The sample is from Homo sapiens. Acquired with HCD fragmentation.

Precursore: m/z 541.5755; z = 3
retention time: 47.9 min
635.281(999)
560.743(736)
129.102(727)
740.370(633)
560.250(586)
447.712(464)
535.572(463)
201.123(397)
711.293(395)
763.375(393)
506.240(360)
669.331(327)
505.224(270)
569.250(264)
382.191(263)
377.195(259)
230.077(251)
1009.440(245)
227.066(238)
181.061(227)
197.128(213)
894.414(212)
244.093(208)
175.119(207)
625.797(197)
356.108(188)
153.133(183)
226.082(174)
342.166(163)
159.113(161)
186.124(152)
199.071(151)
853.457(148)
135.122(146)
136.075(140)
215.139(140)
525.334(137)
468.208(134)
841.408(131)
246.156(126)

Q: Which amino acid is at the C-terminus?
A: It is arginine (R).

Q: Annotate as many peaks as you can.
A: y1 (175.119); b2-18 (226.082); b2-17 (227.066); b2 (244.093); y2 (246.156); b3-17 (356.108); y3 (377.195); y6^2 (382.191); y7^2 (447.712); b4-18 (468.208); y8^2 (505.224); y4 (506.240); parent-18^3 (535.572); y9-18^2 (560.250); y9-17^2 (560.743); y9^2 (569.250); y10^2 (625.797); y5 (635.281); b6-18 (711.293); y6 (763.375); y7 (894.414); y8 (1009.440)

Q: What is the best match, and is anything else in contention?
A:
1. QDEIQN[+0.9840]MKEEMAR (secure)

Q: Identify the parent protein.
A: Vimentin (VIM, P08670), residues 366 to 378.

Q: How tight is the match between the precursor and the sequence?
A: Against the calculated m/z of 541.5765, the error is -1.8 ppm.